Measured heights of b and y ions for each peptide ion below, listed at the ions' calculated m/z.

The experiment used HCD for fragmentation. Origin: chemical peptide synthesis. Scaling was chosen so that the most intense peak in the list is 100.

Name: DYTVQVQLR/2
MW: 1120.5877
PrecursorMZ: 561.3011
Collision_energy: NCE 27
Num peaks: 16
175.1190 8 y1
279.0975 39 b2
288.2030 9 y2
322.1979 6 y5^2
371.7321 6 y6^2
380.1452 34 b3
416.2616 25 y3
422.2560 8 y7^2
479.2137 4 b4
503.7876 1 y8^2
515.3300 40 y4
607.2722 2 b5
643.3886 100 y5
706.3406 2 b6
742.4570 42 y6
843.5047 51 y7

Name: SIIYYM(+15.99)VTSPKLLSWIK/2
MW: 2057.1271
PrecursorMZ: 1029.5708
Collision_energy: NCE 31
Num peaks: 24
147.1128 34 y1
201.1234 95 b2
260.1969 28 y2
314.2074 100 b3
446.2762 11 y3
477.2708 28 b4
533.3082 35 y4
640.3341 9 b5
646.3923 16 y5
709.9074 13 y12^2
759.4763 22 y6
787.3695 8 b6
791.4391 18 y13^2
872.9708 17 y14^2
929.5128 11 y15^2
984.6241 48 y8
987.4856 5 b8
1071.6561 37 y9
1172.7037 66 y10
1271.7722 38 y11
1412.7494 4 b12
1418.8076 23 y12
1581.8710 15 y13
1744.9342 8 y14

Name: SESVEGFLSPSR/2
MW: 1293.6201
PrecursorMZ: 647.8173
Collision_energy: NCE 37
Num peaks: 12
175.1190 15 y1
217.0819 73 b2
262.1510 3 y2
304.1139 38 b3
359.2037 34 y3
446.2358 50 y4
559.3198 38 y5
706.3882 20 y6
763.4097 100 y7
892.4523 90 y8
991.5208 15 y9
1078.5527 33 y10

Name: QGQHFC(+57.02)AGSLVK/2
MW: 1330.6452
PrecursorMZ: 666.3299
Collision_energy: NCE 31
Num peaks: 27
147.1128 100 y1
186.0873 10 b2
246.1812 59 y2
314.1459 14 b3
359.2653 10 y3
415.1741 4 b7^2
446.2973 8 y4
451.2048 9 b4
487.2009 19 b9^2
503.3188 20 y5
509.7606 47 y9^2
543.7429 4 b10^2
573.7899 7 y10^2
574.3559 18 y6
593.2771 7 b11^2
598.2732 10 b5
602.3006 31 y11^2
734.3865 55 y7
758.3039 4 b6
829.3410 4 b7
881.4550 70 y8
886.3624 5 b8
973.3945 17 b9
1018.5139 40 y9
1086.4785 15 b10
1146.5724 5 y10
1185.5470 15 b11

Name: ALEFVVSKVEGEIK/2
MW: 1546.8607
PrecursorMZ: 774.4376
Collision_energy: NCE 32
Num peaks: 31
147.1128 26 y1
185.1284 96 b2
260.1969 38 y2
314.1711 88 b3
389.2395 2 y3
445.2531 5 y8^2
446.2609 28 y4
461.2395 46 b4
494.7873 10 y9^2
544.3215 15 y10^2
560.3079 29 b5
575.3035 25 y5
617.8557 32 y11^2
659.3763 9 b6
674.3719 30 y6
682.3770 32 y12^2
701.3848 2 b13^2
738.9191 10 y13^2
746.4083 5 b7
802.4669 23 y7
874.5033 2 b8
889.4989 85 y8
973.5717 6 b9
988.5673 100 y9
1087.6357 48 y10
1102.6143 5 b10
1159.6357 2 b11
1234.7042 29 y11
1288.6783 7 b12
1363.7467 17 y12
1401.7625 2 b13